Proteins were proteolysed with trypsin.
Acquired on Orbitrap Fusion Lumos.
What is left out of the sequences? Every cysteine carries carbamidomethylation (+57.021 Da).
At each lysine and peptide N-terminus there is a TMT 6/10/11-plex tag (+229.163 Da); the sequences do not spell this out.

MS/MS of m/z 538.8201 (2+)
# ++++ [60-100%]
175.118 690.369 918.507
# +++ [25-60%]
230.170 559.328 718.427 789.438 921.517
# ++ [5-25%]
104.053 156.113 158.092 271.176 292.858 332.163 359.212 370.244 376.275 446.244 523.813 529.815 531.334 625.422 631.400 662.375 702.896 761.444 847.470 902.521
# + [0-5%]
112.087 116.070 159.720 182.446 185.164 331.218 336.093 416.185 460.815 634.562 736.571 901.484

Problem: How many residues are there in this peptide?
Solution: 7 residues long.

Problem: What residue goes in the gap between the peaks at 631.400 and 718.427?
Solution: They sit 87.027 apart, and that matches serine (S) (residue mass 87.032).

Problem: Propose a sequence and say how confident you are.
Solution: ESLMVLR, 0.99

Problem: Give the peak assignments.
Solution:
- 104.05: immonium M
- 112.09: immonium R-NH3
- 158.09: y1-NH3
- 175.12: y1
- 230.17: whole tag
- 271.18: y2-NH3
- 331.22: a1
- 332.16: int SLM
- 359.21: b1
- 370.24: y3-NH3
- 446.24: b2
- 529.82: p-H2O(2+)
- 531.33: a3
- 559.33: b3
- 631.40: y5
- 662.38: a4
- 690.37: b4
- 718.43: y6
- 761.44: a5
- 789.44: b5
- 902.52: b6

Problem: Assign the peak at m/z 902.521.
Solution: Peak m/z 902.521 -> b6: the first 6 residues (ESLMVL), charge 1+.